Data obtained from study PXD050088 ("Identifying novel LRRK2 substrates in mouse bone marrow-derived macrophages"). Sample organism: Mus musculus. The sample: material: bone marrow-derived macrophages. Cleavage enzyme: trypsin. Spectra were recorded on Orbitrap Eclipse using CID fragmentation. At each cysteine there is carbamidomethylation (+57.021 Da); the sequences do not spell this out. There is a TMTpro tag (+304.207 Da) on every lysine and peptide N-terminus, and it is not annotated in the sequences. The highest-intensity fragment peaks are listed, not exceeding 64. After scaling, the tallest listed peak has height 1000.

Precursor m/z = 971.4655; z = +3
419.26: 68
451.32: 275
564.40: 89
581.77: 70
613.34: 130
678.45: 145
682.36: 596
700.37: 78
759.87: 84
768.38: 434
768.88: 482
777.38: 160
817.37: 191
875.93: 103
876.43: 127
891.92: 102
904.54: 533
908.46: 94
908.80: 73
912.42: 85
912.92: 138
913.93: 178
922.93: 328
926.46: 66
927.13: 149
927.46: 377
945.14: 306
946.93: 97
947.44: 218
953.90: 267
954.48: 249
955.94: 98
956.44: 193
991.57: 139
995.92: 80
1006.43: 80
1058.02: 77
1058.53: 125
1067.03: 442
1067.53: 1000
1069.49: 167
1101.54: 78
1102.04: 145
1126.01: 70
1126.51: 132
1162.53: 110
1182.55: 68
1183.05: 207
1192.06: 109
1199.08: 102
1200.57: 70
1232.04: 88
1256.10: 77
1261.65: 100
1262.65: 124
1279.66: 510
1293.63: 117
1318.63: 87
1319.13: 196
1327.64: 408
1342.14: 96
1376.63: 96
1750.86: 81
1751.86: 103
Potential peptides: {"NGHS(+79.97)PERPTASDCQSPENIK": "secure"}
Chemical formula: C105[13C]14H193N32[15N]4O44PS | Precursor error: -1.2 ppm | Matched intensity: 62% | Species: Mus musculus | Residues the ladder does not order: G2-H3, P5-E6, P8-D12, C13-Q14, P16-E17
Identified fragments:
| m/z | ion |
|---|---|
| 419.26 | b1 |
| 451.32 | y1 |
| 564.40 | y2 |
| 581.77 | b7²⁺ |
| 613.34 | b3 |
| 678.45 | y3 |
| 682.36 | b4-H3PO4 |
| 768.38 | b12-H3PO4²⁺ |
| 768.88 | b12-H3PO4²⁺ 13C |
| 817.37 | b12²⁺ |
| 875.93 | y13²⁺ |
| 876.43 | y13²⁺ 13C |
| 904.54 | y5 |
| 908.46 | b6-H3PO4 |
| 912.42 | b14-H3PO4²⁺ |
| 912.92 | b14-H3PO4²⁺ 13C |
| 955.94 | b15-H3PO4²⁺ |
| 956.44 | b15-H3PO4²⁺ 13C |
| 991.57 | y6 |
| 995.92 | b15-H2O²⁺ |
| 1006.43 | b6 |
| 1058.02 | y16-H2O²⁺ |
| 1058.53 | y16-NH3²⁺ |
| 1067.03 | y16²⁺ |
| 1067.53 | y16²⁺ 13C |
| 1101.54 | y17-H3PO4²⁺ |
| 1102.04 | y17-H3PO4²⁺ 13C |
| 1126.01 | b18-H3PO4²⁺ |
| 1126.51 | b18-H3PO4²⁺ 13C |
| 1162.53 | b7 |
| 1182.55 | b19-H3PO4²⁺ |
| 1261.65 | y8-H2O |
| 1262.65 | b9-H3PO4 |
| 1279.66 | y8 |
| 1750.86 | y13 |
| 1751.86 | y13 13C |